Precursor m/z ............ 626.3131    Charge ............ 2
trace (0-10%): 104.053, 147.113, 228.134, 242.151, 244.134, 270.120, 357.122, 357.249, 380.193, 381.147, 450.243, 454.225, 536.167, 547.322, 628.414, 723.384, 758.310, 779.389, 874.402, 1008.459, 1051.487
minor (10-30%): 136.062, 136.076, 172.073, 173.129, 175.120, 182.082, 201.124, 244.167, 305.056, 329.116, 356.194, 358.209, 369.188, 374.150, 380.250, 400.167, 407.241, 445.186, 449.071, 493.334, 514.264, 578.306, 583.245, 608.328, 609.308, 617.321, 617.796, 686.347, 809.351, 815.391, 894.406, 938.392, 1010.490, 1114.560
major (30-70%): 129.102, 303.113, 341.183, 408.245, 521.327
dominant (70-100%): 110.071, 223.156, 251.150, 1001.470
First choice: HIWENVDNPK
Certainty: 0.99
PTMs: none; Elemental formula: C56H82N16O17; Calculated monoisotopic mass: 1250.6044 Da; Explained intensity: 46%; Bonds covered: 8 of 9; Source protein: Extracellular solute-binding protein, family 5 Middle (SAMN02745218_00164, A0A1M4SM75); Position in protein: 100-109
Fragment assignments: 147.11 = y1 | 244.17 = y2 | 358.21 = y3 | 686.35 = y6 | 815.39 = y7 | 1001.47 = y8 | 1114.56 = y9 | 251.15 = b2 | 779.39 = b6 | 894.41 = b7 | 1008.46 = b8 | 129.10 = y1-H2O | 341.18 = y3-NH3 | 223.16 = a2 | 617.80 = precursor-NH3 2+ | 110.07 = imm. H

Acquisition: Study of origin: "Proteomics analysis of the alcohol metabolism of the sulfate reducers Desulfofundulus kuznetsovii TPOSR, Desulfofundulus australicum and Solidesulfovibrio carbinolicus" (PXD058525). Label-free proteomics of sulfate-reducing bacteria grown on different alcohols as electron donors, with lactate as a non-alcohol control, to identify the alcohol dehydrogenases and aldehyde oxidoreductases used. Desulfofundulus kuznetsovii TPOSR was grown on methanol, ethanol, propanediols, butanol, pentanol and heptanol, with and without cobalt and vitamin B12. Desulfofundulus australicum and Solidesulfovibrio carbinolicus were grown on methanol, ethanol and lactate, in biological triplicates. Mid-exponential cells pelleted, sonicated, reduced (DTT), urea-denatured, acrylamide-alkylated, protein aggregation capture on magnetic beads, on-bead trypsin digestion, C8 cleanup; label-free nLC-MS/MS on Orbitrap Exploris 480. The sample: organism: Desulfofundulus kuznetsovii; strain: TPOSR; material: cells; genotype: wild type; treatment: electron donor: lactate (control); dose: 20 mM; time: mid-exponential phase; setting: 55 °C. Proteins were proteolysed with trypsin. For these measurements the instrument was Orbitrap Exploris 480 and fragmentation was done by HCD.